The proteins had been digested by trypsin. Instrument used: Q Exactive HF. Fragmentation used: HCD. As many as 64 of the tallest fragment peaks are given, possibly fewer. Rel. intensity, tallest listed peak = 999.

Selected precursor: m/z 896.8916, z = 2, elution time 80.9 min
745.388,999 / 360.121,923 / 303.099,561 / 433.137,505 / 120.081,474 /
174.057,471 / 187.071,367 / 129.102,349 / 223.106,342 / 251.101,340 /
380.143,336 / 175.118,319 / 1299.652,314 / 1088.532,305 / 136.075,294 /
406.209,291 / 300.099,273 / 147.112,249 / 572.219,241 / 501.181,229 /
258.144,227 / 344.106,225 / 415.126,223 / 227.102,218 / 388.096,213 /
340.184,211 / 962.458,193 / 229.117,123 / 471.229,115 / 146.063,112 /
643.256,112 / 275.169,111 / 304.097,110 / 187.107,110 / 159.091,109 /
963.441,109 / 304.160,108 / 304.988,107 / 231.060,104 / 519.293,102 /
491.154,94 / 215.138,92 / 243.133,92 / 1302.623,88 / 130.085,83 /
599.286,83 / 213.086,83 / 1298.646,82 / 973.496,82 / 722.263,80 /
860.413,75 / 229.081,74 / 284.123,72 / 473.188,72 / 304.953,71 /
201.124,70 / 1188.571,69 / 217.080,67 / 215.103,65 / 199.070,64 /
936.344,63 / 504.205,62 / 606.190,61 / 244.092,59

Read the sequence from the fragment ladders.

With a charge of 2+, the precursor at m/z 896.8916 amounts to 1791.769 Da as a neutral molecule.

y-ion ladder, read starting at the C-terminus, from H2O plus a proton (19.018):
y1 147.112: +128.094 = K
y2 275.169: +128.057 = Q
y3 406.209: +131.040 = M
y4 519.293: +113.084 = L/I
y6 745.388: +226.095 = a gap, perhaps E + P
y7 860.413: +115.025 = D
y8 973.496: +113.083 = L/I
y9 1088.532: +115.036 = D
y11 1302.623: +214.091 = a gap, perhaps D + V
Difference between MH+ and the last y ion: 490.15 = an unassigned stretch

b-ion series, N-terminus onward, starting at 1.007 (a proton):
b1 174.057: +173.050 = M with the terminal +42.01
b2 303.099: +129.042 = E
b3 360.121: +57.022 = G
b5 606.190: +246.069 = a gap, perhaps D + M

Given the precursor mass, the b ion at 360.121 and the y ion at 1302.623 break bonds that are 131.04 apart: M
Given the precursor mass, the b ion at 606.190 and the y ion at 1302.623 break bonds that are 115.03 apart: D
Given the precursor mass, the b ion at 606.190 and the y ion at 1088.532 break bonds that are 99.06 apart: V

Reading, N- to C-terminus: [Acetyl]-MEGMDVDLD<gap 226.095>LMQK (unresolved stretches are given as masses). Read L as L or I.

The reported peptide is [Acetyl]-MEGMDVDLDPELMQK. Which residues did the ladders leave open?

The gap of 226.095 is PE, calculated 226.095.
Total: 1791.773 Da calculated, 1791.769 Da from the precursor.

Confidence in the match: 99%
Fragment annotation:
- 129.102: y1-H2O
- 130.085: y1-NH3
- 146.063: a1
- 147.112: y1
- 174.057: b1
- 258.144: y2-NH3
- 275.169: y2
- 303.099: b2
- 304.097: GMD internal
- 340.184: PEL internal
- 360.121: b3
- 406.209: y3
- 433.137: EGMD internal
- 519.293: y4
- 599.286: PELMQ internal
- 606.190: b5
- 745.388: y6
- 860.413: y7
- 973.496: y8
- 1088.532: y9
- 1302.623: y11